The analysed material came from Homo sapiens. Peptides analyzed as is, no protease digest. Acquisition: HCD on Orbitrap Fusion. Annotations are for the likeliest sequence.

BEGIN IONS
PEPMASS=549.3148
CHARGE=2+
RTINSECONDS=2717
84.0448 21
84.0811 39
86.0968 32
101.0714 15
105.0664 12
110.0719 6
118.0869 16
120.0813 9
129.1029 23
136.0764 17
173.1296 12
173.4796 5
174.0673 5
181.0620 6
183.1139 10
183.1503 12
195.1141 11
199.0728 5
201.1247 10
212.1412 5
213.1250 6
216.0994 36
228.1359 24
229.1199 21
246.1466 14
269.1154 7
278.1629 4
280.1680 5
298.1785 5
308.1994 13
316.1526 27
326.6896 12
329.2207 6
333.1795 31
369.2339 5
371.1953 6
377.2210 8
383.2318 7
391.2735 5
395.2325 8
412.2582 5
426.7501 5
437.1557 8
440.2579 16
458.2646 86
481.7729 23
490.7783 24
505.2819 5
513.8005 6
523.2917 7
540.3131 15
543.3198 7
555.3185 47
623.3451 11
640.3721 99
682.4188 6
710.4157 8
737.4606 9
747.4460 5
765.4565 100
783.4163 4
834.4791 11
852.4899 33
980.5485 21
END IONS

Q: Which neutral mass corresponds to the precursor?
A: With 1.00728 as the proton mass, (m/z − 1.00728) × 2 = 1096.615 Da.

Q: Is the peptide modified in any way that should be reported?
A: No reportable modification.

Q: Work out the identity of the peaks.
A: 84.0448 = immonium E-H2O | 84.0811 = immonium K-NH3 | 86.0968 = immonium L/I | 101.0714 = immonium Q | 118.0869 = y1 | 173.1296 = int. TV-CO | 183.1139 = int. TV-H2O | 195.1141 = int. PP | 201.1247 = int. TV | 212.1412 = b2-H2O | 213.1250 = b2-NH3 | 216.0994 = int. SQ | 228.1359 = y2-H2O | 229.1199 = y2-NH3 | 246.1466 = y2 | 278.1629 = b5(2+) | 280.1680 = int. PIS-H2O | 298.1785 = int. PIS | 308.1994 = int. PPI | 316.1526 = y3-NH3 | 326.6896 = b6(2+) | 329.2207 = b3 | 333.1795 = y3 | 383.2318 = b7(2+) | 395.2325 = int. PPIS | 426.7501 = b8(2+) | 440.2579 = b4-H2O | 458.2646 = b4 | 481.7729 = b9-H2O(2+) | 490.7783 = b9(2+) | 523.2917 = int. PPISQ | 540.3131 = parent-H2O(2+) | 543.3198 = y5 | 555.3185 = b5 | 623.3451 = y6-NH3 | 640.3721 = y6 | 737.4606 = a7 | 747.4460 = b7-H2O | 765.4565 = b7 | 834.4791 = b8-H2O | 852.4899 = b8 | 980.5485 = b9

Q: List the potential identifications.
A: KTVEPPISQV (prob. 99%)

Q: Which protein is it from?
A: SR-related and CTD-associated factor 4 (SCAF4, O95104), residues 1091 to 1100.

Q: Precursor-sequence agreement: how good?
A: A theoretical m/z of 549.3137 puts the error at +2.0 ppm.

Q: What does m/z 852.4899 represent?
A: The peak at m/z 852.4899 comes from b8, that is, the first 8 residues (KTVEPPIS), charge 1+.

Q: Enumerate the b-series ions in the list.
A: b3, b4, b5, b6, b7, b8 and b9.